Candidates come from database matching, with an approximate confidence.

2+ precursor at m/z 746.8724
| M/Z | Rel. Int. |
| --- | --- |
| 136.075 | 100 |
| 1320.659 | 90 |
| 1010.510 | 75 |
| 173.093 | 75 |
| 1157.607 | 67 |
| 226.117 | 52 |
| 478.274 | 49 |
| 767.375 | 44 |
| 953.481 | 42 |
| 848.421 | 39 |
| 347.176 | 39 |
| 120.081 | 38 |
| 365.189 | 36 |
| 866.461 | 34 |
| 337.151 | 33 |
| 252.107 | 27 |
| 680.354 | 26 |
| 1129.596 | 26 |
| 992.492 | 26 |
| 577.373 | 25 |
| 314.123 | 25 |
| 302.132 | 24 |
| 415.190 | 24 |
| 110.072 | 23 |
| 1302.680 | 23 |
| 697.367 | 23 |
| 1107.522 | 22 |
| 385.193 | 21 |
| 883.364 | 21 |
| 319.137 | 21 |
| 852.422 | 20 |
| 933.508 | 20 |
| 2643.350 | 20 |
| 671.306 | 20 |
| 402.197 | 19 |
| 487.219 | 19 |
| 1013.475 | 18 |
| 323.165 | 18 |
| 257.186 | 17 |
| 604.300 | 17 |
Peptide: HNLLVCSVSGFYPG
Confidence in the match: 99%
Alternatives: none in contention
Modifications: none; Error: +8.2 ppm; Matched intensity: 65%; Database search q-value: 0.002; Neutral mass: 1491.730 Da
Explained peaks:
173.093 → y2 +PG
252.107 → b2 +HN
365.189 → b3 +L
478.274 → b4 +L
680.354 → b6 +VC
767.375 → b7 +S
866.461 → b8 +V
953.481 → b9 +S
1010.510 → b10 +G
1157.607 → b11 +F
1320.659 → b12 +Y
347.176 → b3-H2O
848.421 → b8-H2O
992.492 → b10-H2O
1302.680 → b12-H2O
1129.596 → a11
110.072 → immonium H
120.081 → immonium F
136.075 → immonium Y

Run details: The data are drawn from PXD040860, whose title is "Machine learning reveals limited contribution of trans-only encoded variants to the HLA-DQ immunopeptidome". Taxonomy: Homo sapiens. Recorded for this sample: run type: fraction series; strain: IHW09075; material: HLA-homozygous B lymphoblastoid cells; medium: RPMI with 15% fetal bovine serum and sodium pyruvate; extract: HLA-DQ-bound peptides (SPVL3 antibody affinity eluate); fraction: RP-HPLC fraction 24. Note that the peptides were measured with no protease digestion. The measurements were made on TripleTOF 5600.